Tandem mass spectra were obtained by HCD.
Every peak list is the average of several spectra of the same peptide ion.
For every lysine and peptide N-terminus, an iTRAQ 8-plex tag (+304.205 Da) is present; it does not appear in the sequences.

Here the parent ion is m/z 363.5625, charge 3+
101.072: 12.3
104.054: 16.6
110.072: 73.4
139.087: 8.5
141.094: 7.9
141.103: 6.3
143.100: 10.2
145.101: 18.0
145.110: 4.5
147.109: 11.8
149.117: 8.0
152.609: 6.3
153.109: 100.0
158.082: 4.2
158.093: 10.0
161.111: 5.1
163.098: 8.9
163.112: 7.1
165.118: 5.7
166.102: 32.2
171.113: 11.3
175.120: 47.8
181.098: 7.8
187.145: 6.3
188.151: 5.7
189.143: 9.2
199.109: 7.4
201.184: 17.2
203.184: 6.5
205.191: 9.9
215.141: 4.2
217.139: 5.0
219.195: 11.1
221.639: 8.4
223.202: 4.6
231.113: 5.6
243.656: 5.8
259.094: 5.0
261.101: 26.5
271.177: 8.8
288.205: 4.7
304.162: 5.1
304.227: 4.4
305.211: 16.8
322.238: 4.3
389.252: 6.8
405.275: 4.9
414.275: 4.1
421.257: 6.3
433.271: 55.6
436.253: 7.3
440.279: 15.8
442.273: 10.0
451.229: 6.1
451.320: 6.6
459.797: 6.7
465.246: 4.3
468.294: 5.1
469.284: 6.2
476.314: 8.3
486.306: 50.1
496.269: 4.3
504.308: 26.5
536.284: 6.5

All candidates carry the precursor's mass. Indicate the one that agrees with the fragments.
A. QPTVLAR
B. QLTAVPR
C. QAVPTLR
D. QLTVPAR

The answer is C.

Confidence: almost certain
Peak identities: 175.120 y(1) | 288.205 y(2) | 389.252 y(3) | 486.306 y(4) | 243.656 y(4)++ | 433.271 b(1) | 504.308 b(2) | 158.093 y(1)-NH3 | 271.177 y(2)-NH3 | 468.294 y(4)-H2O | 469.284 y(4)-NH3 | 405.275 a(1) | 476.314 a(2) | 101.072 imm(Q) | 305.211 intact tag